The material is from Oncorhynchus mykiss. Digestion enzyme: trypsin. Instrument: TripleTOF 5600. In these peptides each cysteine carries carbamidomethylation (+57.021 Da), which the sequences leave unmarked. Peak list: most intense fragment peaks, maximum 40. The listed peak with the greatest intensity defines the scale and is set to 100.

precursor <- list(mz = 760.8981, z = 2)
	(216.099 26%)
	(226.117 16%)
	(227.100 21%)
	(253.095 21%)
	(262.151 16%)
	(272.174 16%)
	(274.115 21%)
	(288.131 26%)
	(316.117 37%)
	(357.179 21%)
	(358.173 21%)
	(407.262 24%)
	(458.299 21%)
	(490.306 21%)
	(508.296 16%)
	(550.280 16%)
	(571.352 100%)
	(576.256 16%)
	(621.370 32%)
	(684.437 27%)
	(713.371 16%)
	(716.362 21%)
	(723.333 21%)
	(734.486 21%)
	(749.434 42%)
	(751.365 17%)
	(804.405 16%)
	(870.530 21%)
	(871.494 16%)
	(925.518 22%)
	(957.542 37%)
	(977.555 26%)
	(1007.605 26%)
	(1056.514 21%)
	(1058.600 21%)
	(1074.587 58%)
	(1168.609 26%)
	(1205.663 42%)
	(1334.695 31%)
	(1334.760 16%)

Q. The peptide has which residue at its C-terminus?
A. R (arginine).

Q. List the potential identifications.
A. WEFTSWIPLVSR [0.99]

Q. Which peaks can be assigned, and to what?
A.
- 262.151: y2
- 571.352: y5
- 684.437: y6
- 870.530: y7
- 957.542: y8
- 1058.600: y9
- 1205.663: y10
- 1334.695: y11
- 288.131: a2

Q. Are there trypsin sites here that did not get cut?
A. None present.

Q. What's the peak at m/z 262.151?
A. m/z 262.151 is assigned as y2, that is, the last 2 residues (SR), charge 1+.

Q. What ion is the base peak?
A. m/z 571.352 is identified as y5, representing the last 5 residues (PLVSR), charge 1+.